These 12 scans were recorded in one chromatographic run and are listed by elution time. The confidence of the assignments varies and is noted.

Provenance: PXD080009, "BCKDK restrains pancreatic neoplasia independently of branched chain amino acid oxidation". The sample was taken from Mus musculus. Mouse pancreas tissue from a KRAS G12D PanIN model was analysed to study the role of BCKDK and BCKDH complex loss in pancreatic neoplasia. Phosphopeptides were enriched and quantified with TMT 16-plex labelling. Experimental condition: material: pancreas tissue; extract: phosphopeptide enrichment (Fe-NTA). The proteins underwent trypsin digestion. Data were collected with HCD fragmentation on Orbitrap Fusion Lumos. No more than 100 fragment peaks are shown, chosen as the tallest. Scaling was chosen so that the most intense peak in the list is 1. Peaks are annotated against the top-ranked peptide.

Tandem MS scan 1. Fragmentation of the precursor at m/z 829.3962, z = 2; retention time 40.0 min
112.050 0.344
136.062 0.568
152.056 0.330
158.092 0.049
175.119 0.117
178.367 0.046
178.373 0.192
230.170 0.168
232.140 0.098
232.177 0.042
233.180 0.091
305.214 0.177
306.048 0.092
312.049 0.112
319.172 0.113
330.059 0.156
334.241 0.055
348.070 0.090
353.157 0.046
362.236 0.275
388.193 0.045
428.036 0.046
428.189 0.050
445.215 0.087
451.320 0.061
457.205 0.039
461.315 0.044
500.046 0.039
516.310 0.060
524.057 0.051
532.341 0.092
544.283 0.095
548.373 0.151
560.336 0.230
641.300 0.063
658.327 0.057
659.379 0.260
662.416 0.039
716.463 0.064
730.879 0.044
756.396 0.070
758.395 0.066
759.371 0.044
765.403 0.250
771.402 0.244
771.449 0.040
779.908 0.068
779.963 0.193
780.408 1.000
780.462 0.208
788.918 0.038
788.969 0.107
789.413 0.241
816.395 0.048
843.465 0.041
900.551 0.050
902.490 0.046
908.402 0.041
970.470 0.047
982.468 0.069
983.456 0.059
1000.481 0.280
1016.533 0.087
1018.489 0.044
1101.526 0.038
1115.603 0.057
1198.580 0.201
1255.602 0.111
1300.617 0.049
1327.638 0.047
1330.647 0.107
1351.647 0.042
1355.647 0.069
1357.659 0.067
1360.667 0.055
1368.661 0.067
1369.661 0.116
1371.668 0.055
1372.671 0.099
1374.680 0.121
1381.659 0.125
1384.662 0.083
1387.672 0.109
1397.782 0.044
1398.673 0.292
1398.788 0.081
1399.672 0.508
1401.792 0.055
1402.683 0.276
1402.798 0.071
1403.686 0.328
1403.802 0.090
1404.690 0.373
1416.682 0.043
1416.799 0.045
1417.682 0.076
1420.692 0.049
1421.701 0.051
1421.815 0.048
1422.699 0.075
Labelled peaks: y1 175.119 | y2 232.140 | y3 319.172 | b1 362.236 | b3 560.336 | b7 902.490 | b8 1016.533 | b9 1115.603 | y1-NH3 158.092 | y4-H3PO4 388.193 | y5-H3PO4 445.215 | y6-H3PO4 544.283 | y7-H3PO4 658.327 | y8-H3PO4 759.371 | y9-H3PO4 816.395 | y11-H3PO4 1000.481 | y12-H3PO4 1101.526 | y13-H3PO4 1198.580 | a1 334.241 | a3 532.341 | parent-H3PO4^2 780.408 | int(PSGTN) 457.205 | whole tag 305.214
Suggested sequence: (tmtpro)-GPTPSGTNVGS(ph)SGR 90% or (tmtpro)-GPTPSGTNVGSS(ph)GR 5%
The site of the modification is ambiguous.
Precursor mass error: -0.9 ppm
Bond coverage: 8 of 13
Source protein: Protein transport protein Sec61 subunit beta (Sec61b, Q9CQS8)
Observed mass: 1656.778 Da

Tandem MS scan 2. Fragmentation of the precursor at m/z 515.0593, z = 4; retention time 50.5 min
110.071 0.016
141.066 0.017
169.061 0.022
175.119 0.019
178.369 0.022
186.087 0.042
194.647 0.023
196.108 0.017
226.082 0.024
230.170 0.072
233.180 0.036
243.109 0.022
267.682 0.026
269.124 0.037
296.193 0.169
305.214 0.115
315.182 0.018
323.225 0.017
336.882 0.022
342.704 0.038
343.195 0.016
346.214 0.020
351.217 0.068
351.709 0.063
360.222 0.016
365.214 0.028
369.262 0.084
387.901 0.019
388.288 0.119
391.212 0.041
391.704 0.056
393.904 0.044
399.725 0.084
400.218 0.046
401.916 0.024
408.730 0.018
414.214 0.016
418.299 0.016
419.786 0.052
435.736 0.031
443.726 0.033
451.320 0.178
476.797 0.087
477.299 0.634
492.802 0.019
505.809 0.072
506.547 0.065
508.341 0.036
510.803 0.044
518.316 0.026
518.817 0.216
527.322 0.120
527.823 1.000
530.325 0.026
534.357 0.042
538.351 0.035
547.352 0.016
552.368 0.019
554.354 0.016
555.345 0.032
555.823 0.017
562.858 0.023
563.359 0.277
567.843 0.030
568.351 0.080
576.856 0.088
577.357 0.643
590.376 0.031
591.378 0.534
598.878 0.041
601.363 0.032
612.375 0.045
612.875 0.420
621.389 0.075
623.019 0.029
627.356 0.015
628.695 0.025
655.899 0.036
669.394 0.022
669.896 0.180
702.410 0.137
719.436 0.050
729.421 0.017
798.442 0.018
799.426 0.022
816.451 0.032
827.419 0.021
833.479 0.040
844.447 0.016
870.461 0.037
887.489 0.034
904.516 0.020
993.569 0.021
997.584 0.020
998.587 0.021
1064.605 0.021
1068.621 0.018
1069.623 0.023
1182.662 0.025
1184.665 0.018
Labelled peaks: y1 451.320 | y2 534.357 | y2^2 267.682 | y3 591.378 | y3^2 296.193 | y4 719.436 | y4^2 360.222 | y5 833.479 | y6 904.516 | b1^2 369.262 | b2^2 419.786 | b3^2 477.299 | b4^2 527.823 | b5^2 577.357 | b6^2 612.875 | b7^2 669.896 | y4-NH3 702.410 | y4-H2O^2 351.217 | y4-NH3^2 351.709 | y5-NH3 816.451 | y5-NH3^2 408.730 | y6-NH3 887.489 | b4-H2O^2 518.817 | b5-H2O^2 568.351 | parent-NH3^4 510.803 | int(GT(-h2o)) 141.066 | int(AN) 186.087 | int(NQ) 243.109 | int(QGT(-h2o)) 269.124 | whole tag 305.214
Suggested sequence: (tmtpro)-K(tmtpro)TDTVANQGT(-h2o)K(tmtpro) 90%
Precursor mass error: -0.8 ppm
Bond coverage: 10 of 10
Source protein: Ribosome-binding protein 1 (Rrbp1, Q99PL5)
Observed mass: 2056.208 Da

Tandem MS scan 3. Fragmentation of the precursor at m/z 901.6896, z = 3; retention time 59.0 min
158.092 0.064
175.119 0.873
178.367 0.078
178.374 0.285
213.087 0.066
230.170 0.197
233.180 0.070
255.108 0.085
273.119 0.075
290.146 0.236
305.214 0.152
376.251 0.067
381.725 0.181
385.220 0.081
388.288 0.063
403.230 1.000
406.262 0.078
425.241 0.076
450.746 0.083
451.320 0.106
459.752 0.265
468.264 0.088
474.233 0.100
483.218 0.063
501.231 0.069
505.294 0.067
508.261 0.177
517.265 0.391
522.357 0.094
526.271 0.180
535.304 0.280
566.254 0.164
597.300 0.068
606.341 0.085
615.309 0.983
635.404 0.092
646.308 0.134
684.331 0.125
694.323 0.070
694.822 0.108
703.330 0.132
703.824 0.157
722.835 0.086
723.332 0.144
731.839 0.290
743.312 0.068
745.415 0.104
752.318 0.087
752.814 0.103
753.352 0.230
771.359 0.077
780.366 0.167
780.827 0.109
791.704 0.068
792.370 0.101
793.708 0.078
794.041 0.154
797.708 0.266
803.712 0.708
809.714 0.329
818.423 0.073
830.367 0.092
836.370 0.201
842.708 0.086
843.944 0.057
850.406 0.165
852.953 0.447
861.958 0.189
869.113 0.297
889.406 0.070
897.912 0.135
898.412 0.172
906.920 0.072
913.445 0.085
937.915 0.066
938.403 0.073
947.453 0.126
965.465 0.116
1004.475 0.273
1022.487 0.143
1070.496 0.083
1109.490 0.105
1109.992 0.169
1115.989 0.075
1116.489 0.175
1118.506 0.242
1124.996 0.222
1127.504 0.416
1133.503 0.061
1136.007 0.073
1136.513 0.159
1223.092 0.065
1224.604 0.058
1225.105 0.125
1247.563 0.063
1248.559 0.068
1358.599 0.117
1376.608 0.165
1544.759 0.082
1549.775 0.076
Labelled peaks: y1 175.119 | y2 290.146 | y3 403.230 | y5 615.309 | b1 406.262 | b2 535.304 | b3 606.341 | b4^2 381.725 | b5^2 425.241 | b7^2 566.254 | b10^2 752.318 | b11^2 780.827 | y1-NH3 158.092 | y2-NH3 273.119 | y3-H2O 385.220 | y4-NH3 501.231 | y5-H2O 597.300 | y6-H3PO4 684.331 | b4-NH3 745.415 | b6-H3PO4^2 459.752 | b7-H3PO4^2 517.265 | b9-H3PO4^2 646.308 | b10-H3PO4^2 703.330 | b10-H2O^2 743.312 | b11-H3PO4^2 731.839 | b12-H3PO4^2 780.366 | whole tag 305.214 | b10^2 iso1 752.814
Suggested sequence: (tmtpro)-TEARSS(ph)DEENGPPS(ph)S(ph)PDLDR 90% or (tmtpro)-TEARS(ph)SDEENGPPS(ph)S(ph)PDLDR 5%
The site of the modification is ambiguous.
Precursor mass error: -0.1 ppm
Bond coverage: 12 of 19
Source protein: Proline-rich AKT1 substrate 1 (Akt1s1, Q9D1F4)
Observed mass: 2702.047 Da

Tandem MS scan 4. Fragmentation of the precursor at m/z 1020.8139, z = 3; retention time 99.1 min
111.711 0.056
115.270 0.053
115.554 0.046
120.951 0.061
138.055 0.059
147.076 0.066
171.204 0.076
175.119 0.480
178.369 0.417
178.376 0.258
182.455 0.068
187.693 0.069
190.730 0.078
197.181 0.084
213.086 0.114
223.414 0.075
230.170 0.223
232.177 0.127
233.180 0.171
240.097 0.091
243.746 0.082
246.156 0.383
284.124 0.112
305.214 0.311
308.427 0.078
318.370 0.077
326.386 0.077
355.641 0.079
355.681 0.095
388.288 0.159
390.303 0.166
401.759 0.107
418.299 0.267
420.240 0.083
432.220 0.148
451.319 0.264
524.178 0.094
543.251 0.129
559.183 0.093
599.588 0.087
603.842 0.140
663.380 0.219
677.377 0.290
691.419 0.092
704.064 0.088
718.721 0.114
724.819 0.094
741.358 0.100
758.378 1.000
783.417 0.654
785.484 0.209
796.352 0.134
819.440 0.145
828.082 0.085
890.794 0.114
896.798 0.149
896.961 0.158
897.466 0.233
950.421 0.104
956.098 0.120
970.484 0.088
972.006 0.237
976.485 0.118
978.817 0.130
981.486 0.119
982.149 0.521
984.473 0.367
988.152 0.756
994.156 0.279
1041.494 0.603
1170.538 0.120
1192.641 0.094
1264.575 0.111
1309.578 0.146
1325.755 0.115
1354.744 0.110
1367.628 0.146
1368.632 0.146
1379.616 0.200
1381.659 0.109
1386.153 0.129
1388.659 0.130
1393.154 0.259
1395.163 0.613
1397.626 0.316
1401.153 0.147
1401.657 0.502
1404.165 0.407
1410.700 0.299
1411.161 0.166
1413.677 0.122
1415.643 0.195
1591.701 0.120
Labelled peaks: y1 175.119 | y2 246.156 | y4 432.220 | y7 758.378 | y9 984.473 | y10 1041.494 | y11 1170.538 | b1 418.299 | b4^2 401.759 | b8^2 603.842 | b9^2 677.377 | b11^2 783.417 | y5-NH3 543.251 | y7-NH3 741.358 | y14-H3PO4 1397.626 | b4-NH3 785.484 | b14-H3PO4^2 896.961 | a1 390.303 | parent-H3PO4^3 988.152 | int(PDA) 284.124 | whole tag 305.214 | b14-H3PO4^2 iso1 897.466
Suggested sequence: (tmtpro)-IVERPYSGFPDASS(ph)EGPEPTQGEAR 75% or (tmtpro)-IVERPYSGFPDAS(ph)SEGPEPTQGEAR 20%
The site of the modification is ambiguous.
Source protein: Caveolae-associated protein 1 (Cavin1, O54724)
Observed mass: 3059.420 Da

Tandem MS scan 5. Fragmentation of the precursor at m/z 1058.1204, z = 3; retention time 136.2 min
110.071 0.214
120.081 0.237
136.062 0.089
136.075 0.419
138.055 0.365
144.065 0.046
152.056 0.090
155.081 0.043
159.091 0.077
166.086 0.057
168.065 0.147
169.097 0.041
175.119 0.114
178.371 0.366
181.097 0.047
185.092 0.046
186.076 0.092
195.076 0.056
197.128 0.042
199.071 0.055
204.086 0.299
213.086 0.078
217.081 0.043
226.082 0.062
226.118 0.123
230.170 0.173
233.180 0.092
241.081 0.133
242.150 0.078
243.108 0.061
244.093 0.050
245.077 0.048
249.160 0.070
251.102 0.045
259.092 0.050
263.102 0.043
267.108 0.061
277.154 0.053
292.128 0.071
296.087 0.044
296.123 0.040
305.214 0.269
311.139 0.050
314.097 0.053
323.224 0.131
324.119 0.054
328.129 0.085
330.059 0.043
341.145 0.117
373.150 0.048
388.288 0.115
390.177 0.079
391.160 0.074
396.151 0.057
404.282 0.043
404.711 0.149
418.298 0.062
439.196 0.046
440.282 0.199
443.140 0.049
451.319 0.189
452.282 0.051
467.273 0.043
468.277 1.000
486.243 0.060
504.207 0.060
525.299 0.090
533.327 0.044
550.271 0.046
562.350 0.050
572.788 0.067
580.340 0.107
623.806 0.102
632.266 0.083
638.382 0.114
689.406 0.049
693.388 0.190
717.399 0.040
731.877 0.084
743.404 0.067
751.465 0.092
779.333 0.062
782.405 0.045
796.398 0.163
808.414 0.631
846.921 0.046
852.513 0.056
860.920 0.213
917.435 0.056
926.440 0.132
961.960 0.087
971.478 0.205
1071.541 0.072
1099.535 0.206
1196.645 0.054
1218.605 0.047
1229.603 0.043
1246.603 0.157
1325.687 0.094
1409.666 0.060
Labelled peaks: y1 166.086 | b1 468.277 | b2 525.299 | b3 638.382 | b4 751.465 | b5 852.513 | b8 1196.645 | b9 1325.687 | b10^2 731.877 | b11^2 796.398 | b12^2 860.920 | b13^2 926.440 | b14^2 961.960 | b13-H2O^2 917.435 | a1 440.282 | int(EEH) 396.151 | immonium H 110.071 | immonium F 120.081 | immonium Y 136.075 | whole tag 305.214
Suggested sequence: (tmtpro)-YGLLTNTEEHEEMASQDS(ph)EEETVF 50% or (tmtpro)-YGLLTNTEEHEEMAS(ph)QDSEEETVF 25% or (tmtpro)-YGLLTNTEEHEEMASQDSEEET(ph)VF 25%
The site of the modification is ambiguous.
Source protein: Protein FAM174C (Fam174c, Q9DAZ5)
Observed mass: 3171.339 Da

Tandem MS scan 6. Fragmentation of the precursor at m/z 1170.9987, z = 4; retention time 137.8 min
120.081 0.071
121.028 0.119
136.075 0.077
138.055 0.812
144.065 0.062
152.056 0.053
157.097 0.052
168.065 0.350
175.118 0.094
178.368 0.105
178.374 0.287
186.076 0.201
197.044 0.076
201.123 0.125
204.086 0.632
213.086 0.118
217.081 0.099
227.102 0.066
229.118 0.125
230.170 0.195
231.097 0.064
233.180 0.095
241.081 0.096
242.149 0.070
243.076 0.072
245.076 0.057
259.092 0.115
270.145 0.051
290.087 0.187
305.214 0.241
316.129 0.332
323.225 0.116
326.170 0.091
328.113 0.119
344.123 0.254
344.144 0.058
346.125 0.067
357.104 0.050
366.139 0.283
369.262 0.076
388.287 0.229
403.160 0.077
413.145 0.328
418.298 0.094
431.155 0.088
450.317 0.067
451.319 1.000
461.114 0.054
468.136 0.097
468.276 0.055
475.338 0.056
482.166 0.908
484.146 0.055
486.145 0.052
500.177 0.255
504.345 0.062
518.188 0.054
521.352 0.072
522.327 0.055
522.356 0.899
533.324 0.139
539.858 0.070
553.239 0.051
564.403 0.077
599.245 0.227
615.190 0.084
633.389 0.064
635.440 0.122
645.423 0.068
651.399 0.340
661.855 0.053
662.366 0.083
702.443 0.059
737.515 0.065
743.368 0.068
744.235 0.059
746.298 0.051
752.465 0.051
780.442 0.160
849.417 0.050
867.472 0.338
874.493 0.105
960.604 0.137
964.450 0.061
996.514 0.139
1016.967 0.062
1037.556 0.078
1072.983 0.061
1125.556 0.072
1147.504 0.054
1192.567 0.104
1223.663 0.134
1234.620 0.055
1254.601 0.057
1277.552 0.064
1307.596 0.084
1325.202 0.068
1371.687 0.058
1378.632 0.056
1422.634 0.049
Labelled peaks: y1 451.319 | y2 522.356 | y3 635.440 | y6 960.604 | b1 418.298 | b2 533.324 | b3 662.366 | b8 1234.620 | b9 1371.687 | b10^2 743.368 | b15^2 1016.967 | y2-H2O 504.345 | y7-H3PO4^2 522.327 | int(PDI) 326.170 | immonium Y 136.075 | whole tag 305.214
Suggested sequence: (tmtpro)-IDEPNTPYHNM(ox)IGDDEDAYSDS(ph)EGNEVMT(ph)PDILAK(tmtpro) as its M+1 isotope 35% or (tmtpro)-IDEPNTPYHNM(ox)IGDDEDAYS(ph)DSEGNEVMT(ph)PDILAK(tmtpro) as its M+1 isotope 35% or (tmtpro)-IDEPNTPYHNM(ox)IGDDEDAY(ph)SDSEGNEVMT(ph)PDILAK(tmtpro) as its M+1 isotope 15%
The site of the modification is ambiguous.
Observed mass: 4679.966 Da (M+1 peak)

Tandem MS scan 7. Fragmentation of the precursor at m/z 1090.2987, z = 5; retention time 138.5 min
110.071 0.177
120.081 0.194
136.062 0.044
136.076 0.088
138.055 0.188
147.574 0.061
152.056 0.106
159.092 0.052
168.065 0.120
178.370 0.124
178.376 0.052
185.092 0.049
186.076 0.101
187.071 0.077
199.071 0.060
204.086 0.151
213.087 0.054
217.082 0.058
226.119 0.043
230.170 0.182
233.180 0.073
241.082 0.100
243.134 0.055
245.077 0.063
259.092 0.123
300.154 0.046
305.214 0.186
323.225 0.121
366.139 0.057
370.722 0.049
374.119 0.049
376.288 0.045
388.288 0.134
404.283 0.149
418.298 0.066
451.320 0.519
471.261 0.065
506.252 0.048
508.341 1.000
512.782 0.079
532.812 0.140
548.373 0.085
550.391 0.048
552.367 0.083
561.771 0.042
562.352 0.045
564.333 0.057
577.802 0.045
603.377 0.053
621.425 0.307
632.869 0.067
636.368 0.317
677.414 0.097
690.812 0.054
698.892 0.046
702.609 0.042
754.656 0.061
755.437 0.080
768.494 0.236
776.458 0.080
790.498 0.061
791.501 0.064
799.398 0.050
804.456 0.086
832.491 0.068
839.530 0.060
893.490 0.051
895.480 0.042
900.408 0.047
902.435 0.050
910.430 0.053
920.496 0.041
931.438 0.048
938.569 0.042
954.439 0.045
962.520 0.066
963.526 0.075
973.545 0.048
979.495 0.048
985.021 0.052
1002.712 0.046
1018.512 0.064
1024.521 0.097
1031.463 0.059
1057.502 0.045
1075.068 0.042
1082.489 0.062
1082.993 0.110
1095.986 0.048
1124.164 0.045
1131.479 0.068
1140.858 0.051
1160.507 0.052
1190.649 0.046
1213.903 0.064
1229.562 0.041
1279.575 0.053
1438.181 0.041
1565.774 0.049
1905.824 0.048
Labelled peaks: y1 451.320 | y2 508.341 | y3 621.425 | y4 768.494 | y5 839.530 | b1 404.283 | b5 902.435 | b3-H3PO4 636.368 | b5-H3PO4 804.456 | b6-H3PO4^2 471.261 | b7-H3PO4^2 561.771 | b9-H3PO4^2 690.812 | b16-H3PO4^2 1131.479 | a1 376.288 | int(DEE) 374.119 | immonium H 110.071 | immonium F 120.081 | immonium Y 136.076 | whole tag 305.214
Suggested sequence: (tmtpro)-VYS(ph)PAHT(ph)EEEEEEHLDPK(tmtpro)LEEEEEEGVGNDEEMAFLGK(tmtpro) as its M+1 isotope 90%
Bond coverage: 7 of 37
Source protein: AT-rich interactive domain-containing protein 1A (Arid1a, A2BH40)
Observed mass: 5446.457 Da (M+1 peak)

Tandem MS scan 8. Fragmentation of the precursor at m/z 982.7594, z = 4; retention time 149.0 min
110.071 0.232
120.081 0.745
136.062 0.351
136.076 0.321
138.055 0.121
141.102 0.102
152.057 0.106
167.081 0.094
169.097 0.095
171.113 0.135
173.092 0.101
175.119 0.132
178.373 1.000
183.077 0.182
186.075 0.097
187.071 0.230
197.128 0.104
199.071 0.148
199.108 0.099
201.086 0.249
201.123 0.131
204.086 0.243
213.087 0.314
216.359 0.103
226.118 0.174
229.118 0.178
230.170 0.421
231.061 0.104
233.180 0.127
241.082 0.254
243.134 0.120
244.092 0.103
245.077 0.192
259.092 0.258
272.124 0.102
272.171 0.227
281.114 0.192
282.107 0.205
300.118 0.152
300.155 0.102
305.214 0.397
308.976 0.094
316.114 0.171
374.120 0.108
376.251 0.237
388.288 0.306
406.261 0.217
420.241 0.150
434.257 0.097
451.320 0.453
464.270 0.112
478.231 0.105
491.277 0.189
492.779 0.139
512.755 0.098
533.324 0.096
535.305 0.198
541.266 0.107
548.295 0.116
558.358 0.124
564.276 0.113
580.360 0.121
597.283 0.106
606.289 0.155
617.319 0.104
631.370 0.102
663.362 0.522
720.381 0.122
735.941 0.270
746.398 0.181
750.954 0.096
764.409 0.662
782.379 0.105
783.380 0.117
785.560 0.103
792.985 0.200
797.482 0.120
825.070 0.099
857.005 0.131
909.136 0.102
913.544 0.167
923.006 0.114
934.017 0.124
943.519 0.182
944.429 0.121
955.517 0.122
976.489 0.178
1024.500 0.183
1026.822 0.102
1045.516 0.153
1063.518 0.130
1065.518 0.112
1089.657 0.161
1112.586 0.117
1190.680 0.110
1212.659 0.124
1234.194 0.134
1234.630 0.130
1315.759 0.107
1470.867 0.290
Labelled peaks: y7 1089.657 | y10 1470.867 | y10^2 735.941 | y12^2 857.005 | y13^2 913.544 | b1 406.261 | b2 535.305 | b3 663.362 | b4 764.409 | b6 976.489 | b7 1063.518 | y18-NH3^2 1190.680 | b4-H2O 746.398 | b7-H2O 1045.516 | int(PDS-H2O) 282.107 | int(PDS) 300.118 | immonium H 110.071 | immonium F 120.081 | immonium Y 136.076 | whole tag 305.214
Suggested sequence: (tmtpro)-TEQTPDSLGMS(ph)LSFSHLELPQRPPK(tmtpro)PAIY 30% or (tmtpro)-TEQTPDSLGMSLS(ph)FSHLELPQRPPK(tmtpro)PAIY 30% or (tmtpro)-TEQTPDSLGMSLSFS(ph)HLELPQRPPK(tmtpro)PAIY 30%
The site of the modification is ambiguous.
Source protein: Rho guanine nucleotide exchange factor 5 (Arhgef5, E9Q7D5)
Observed mass: 3927.008 Da

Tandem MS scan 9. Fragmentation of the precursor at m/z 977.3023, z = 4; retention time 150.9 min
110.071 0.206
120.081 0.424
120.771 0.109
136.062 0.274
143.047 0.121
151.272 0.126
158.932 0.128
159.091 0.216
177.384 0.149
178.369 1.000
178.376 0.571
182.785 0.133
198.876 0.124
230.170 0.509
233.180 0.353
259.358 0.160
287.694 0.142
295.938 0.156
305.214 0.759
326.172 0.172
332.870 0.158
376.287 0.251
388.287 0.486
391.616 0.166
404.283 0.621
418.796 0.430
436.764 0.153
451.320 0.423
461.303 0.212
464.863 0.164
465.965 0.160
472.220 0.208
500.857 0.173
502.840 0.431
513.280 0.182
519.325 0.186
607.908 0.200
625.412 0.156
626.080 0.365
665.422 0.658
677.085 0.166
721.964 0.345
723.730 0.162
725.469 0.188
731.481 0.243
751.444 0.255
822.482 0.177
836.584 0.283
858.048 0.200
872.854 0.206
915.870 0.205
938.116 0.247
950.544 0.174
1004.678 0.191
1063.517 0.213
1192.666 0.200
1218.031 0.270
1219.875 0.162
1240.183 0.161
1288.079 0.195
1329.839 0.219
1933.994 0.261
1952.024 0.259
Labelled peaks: b1 404.283 | b2 836.584 | b2^2 418.796 | b4 1004.678 | b4^2 502.840 | b6^2 607.908 | b7 1329.839 | b7^2 665.422 | b8^2 721.964 | b9^2 938.116 | b15^3 872.854 | b16^3 915.870 | y7-H3PO4 751.444 | y8-H3PO4 822.482 | y9-H3PO4 950.544 | y11-H3PO4 1192.666 | y17-H3PO4 1933.994 | a1 376.287 | int(PLD) 326.172 | immonium W 159.091 | whole tag 305.214
Suggested sequence: (tmtpro)-VK(tmtpro)PAPLDIK(tmtpro)PLSEWEELQAPVRS(ph)PIT 85%
Precursor mass error: -2.3 ppm
Bond coverage: 9 of 25
Source protein: GRB2-associated-binding protein 1 (Gab1, Q9QYY0)
Observed mass: 3905.180 Da

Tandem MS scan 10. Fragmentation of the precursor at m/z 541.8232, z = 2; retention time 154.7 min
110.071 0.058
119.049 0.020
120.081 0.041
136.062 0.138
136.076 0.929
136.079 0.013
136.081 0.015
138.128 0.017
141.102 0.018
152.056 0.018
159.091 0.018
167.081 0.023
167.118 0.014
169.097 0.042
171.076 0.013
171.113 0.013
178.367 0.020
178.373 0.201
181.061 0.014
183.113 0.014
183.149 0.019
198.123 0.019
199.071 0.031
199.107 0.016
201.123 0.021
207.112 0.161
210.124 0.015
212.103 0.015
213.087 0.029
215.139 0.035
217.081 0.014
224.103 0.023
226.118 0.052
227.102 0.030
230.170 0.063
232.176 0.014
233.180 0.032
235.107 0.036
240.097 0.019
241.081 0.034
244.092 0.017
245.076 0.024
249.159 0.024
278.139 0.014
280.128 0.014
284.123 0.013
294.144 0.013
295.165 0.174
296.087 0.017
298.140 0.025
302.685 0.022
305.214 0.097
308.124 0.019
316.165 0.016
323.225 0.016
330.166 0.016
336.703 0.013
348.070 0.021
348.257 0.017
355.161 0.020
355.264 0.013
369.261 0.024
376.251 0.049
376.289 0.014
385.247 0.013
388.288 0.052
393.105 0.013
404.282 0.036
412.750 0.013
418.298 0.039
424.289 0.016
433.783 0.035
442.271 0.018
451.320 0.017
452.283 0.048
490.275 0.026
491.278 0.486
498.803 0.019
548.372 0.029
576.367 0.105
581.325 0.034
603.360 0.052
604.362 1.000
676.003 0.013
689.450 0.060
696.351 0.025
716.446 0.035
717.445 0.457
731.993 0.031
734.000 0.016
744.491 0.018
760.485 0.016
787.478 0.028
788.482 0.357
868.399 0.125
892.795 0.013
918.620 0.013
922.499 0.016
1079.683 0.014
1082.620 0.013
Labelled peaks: y2 295.165 | b1 376.251 | b2 491.278 | b3 604.362 | b4 717.445 | b5 788.482 | a1 348.257 | a3 576.367 | a4 689.450 | a5 760.485 | int(AY-CO) 207.112 | int(AY) 235.107 | immonium Y 136.076 | whole tag 305.214
Suggested sequence: (tmtpro)-ADLIAYL 80%
Observed mass: 1081.632 Da

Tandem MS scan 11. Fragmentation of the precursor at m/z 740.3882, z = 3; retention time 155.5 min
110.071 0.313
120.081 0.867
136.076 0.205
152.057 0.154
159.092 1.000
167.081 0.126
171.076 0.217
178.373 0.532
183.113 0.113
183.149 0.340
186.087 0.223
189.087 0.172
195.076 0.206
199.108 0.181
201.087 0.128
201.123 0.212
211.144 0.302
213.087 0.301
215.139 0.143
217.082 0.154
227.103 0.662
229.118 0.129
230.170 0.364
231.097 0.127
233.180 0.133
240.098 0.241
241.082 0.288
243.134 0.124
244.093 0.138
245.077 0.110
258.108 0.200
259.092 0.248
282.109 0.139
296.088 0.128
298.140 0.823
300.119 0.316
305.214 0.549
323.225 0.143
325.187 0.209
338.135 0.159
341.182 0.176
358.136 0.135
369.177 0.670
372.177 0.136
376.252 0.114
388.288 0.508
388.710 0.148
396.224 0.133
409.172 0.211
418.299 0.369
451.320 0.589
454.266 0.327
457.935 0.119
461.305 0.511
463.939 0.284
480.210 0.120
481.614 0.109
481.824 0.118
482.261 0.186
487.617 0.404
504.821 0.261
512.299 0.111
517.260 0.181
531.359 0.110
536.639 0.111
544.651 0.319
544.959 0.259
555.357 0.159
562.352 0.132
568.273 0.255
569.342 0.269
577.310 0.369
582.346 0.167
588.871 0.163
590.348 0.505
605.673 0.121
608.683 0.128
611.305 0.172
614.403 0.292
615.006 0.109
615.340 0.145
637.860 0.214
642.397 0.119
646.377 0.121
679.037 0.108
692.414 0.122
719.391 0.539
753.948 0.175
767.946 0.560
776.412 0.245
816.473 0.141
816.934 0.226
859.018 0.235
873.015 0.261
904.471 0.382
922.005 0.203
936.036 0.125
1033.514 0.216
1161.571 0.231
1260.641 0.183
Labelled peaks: b2 461.305 | b3 590.348 | b4 719.391 | b5 776.412 | b6 904.471 | b7 1033.514 | b8 1161.571 | b9 1260.641 | a3 562.352 | immonium F 120.081 | whole tag 305.214
Suggested sequence: (tmtpro)-GVEEGQEQVIPINAGDLF 90%
Precursor mass error: -0.7 ppm
Bond coverage: 8 of 17
Source protein: Chymotrypsin-like elastase family member 3B (Cela3b, Q9CQ52)
Observed mass: 2218.143 Da

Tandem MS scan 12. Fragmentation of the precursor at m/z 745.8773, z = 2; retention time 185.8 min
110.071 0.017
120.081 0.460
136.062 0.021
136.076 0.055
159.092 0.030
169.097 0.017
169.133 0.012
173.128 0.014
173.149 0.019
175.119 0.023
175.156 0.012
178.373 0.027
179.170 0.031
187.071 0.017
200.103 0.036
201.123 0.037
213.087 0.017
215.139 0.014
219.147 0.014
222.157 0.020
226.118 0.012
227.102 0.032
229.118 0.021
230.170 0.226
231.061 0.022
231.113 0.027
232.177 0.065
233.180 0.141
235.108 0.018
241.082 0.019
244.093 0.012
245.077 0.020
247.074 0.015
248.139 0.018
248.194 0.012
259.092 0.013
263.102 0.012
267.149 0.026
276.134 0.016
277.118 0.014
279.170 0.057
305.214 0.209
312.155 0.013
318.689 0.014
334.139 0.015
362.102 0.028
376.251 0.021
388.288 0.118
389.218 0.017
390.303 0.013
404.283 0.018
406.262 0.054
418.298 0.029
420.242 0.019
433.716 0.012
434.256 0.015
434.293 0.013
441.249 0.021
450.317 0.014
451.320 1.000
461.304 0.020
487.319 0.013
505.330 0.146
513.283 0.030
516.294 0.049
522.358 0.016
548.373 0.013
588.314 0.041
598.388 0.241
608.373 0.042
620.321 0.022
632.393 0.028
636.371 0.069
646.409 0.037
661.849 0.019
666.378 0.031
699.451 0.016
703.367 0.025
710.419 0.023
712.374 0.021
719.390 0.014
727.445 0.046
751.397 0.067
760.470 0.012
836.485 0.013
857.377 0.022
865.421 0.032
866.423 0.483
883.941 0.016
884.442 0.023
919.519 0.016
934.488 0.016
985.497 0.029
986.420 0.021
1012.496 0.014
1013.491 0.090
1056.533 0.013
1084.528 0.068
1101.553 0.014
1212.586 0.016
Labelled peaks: y2 279.170 | y8 986.420 | b1 406.262 | b2 505.330 | b3 636.371 | b4 751.397 | b5 866.423 | b6 1013.491 | b7 1084.528 | b8 1212.586 | y3-H2O 389.218 | b2-H2O 487.319 | a3 608.373 | a6 985.497 | a7 1056.533 | int(DFA) 334.139 | int(MDD) 362.102 | immonium F 120.081 | whole tag 305.214
Suggested sequence: (tmtpro)-TVMDDFAQFL 99%
Precursor mass error: -3.2 ppm
Bond coverage: 8 of 9
Source protein: Albumin (Alb, P07724)
Observed mass: 1489.740 Da